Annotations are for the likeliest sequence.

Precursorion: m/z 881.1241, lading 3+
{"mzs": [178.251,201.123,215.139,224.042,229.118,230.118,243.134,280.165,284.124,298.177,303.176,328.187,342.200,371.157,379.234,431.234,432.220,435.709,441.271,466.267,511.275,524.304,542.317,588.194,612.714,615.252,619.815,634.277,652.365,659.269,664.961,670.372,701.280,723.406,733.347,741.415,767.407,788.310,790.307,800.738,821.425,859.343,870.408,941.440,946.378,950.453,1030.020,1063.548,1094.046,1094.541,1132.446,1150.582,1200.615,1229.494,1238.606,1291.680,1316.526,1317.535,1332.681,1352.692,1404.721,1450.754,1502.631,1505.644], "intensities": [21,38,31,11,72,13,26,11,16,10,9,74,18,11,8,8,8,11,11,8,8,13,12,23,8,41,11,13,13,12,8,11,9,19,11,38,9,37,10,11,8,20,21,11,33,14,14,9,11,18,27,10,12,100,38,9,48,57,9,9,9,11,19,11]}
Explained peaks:
m/z 303.18: y2
m/z 432.22: y3
m/z 634.28: y5
m/z 733.35: y6
m/z 870.41: y7
m/z 435.71: y7^2+
m/z 941.44: y8
m/z 1238.61: y11
m/z 619.82: y11^2+
m/z 1450.75: y13
m/z 1094.05: y19^2+
m/z 1150.58: y20^2+
m/z 243.13: b2
m/z 342.20: b3
m/z 1063.55: b9
m/z 215.14: a2
m/z 1094.54: y19^2+ isotope
Hits: {"EIVIENDLHQVLPSLAHVSDEQR": "high, 98%"}
Modified residues: none; Elemental formula: C114H185N33O39; Calculated mass: 2640.3507 Da; Error: -0.1 ppm; Explained intensity: 21%; Bonds covered: 12 of 22; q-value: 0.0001; Measured neutral mass: 2640.350 Da; Order not shown by the fragments: E1-I2, E5-H9, V11-L12, P13-L15, S19-D20, Q22-R23

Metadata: Sample details: organism: Saccharomyces cerevisiae. The sample was digested using trypsin. Fragment ions were generated by HCD.